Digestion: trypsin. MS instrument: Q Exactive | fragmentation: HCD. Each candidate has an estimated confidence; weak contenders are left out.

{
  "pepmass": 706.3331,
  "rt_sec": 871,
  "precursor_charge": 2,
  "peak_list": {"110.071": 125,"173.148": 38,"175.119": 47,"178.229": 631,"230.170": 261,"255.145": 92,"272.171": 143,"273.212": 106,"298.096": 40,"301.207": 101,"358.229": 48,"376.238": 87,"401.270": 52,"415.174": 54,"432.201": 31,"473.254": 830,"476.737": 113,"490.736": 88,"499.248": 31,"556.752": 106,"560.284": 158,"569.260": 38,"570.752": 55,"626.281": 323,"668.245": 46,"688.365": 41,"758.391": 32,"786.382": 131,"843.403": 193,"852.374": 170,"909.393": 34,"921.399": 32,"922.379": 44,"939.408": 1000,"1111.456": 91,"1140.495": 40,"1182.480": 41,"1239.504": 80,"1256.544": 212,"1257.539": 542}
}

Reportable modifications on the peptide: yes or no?
Yes, it has a TMT 6/10/11-plex tag on the N-terminus, deamidation on N3 and carbamidomethylation on C9.

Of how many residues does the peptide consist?
Peptide length = 11 residues.

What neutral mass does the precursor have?
M = (m/z − 1.00728) × 2 = 1410.652 Da.

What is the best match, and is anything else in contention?
(tmt)-AGN(deam)SPEGHC(cam)PR 0.99

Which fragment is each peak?
110.071,immonium H
175.119,y1+
230.170,tag ion
255.145,y2-NH3+
272.171,y2+
273.212,a1+
298.096,internal HC(cam)
301.207,b1+
358.229,b2+
415.174,y3-NH3+
432.201,y3+
473.254,b3+
490.736,b8++
560.284,b4+
569.260,y4+
570.752,b9++
626.281,y5+
758.391,a6+
786.382,b6+
843.403,b7+
852.374,y7+
921.399,y8-H2O+
922.379,y8-NH3+
939.408,y8+
1111.456,y10+
1140.495,b9+